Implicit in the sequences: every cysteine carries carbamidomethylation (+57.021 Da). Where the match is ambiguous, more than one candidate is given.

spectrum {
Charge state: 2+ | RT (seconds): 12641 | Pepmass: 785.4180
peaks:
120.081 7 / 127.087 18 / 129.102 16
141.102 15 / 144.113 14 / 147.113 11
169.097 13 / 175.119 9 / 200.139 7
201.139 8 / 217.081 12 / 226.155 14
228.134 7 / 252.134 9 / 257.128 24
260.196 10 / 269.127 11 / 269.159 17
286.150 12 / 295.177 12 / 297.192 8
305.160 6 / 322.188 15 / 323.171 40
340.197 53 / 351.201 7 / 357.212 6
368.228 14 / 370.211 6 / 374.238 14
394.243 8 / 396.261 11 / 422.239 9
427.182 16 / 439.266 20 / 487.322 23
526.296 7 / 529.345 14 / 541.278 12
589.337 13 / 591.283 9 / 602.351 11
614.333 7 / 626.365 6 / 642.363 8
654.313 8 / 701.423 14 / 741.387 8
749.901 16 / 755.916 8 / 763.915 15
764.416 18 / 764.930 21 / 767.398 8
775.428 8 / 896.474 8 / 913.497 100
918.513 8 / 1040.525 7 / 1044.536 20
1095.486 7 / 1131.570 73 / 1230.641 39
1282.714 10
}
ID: (+43.01)-APKVSMPDVDLNLK
Posterior probability: 0.60
Other possibilities: APK(+43.01)VSMPDVDLNLK (prob. 0.35)
The peaks do not settle the modification site.
Source protein: Neuroblast differentiation-associated protein AHNAK (AHNAK, Q09666) | Organism: Homo sapiens | Observed mass: 1568.821 Da
Identified fragments for the leading candidate:
m/z 913.497: y(8)
m/z 1131.570: y(10)
m/z 340.197: b(3)
m/z 323.171: b(3)-NH3
m/z 1230.641: y(11)
m/z 487.322: y(4)
m/z 439.266: b(4)
m/z 1044.536: y(9)
m/z 427.182: int PDVD
m/z 129.102: y(1)-H2O
m/z 322.188: b(3)-H2O
m/z 374.238: y(3)
m/z 701.423: y(6)
m/z 226.155: int PK
m/z 602.351: y(5)
m/z 147.113: y(1)
m/z 260.196: y(2)
m/z 422.239: b(4)-NH3
m/z 896.474: y(8)-NH3
m/z 228.134: int LN
m/z 200.139: int LN-CO
m/z 526.296: b(5)
m/z 357.212: y(3)-NH3

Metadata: Organism: Homo sapiens. Sample conditions: strain: LoVo. Digestion protease: trypsin. Fragmentation technique: HCD.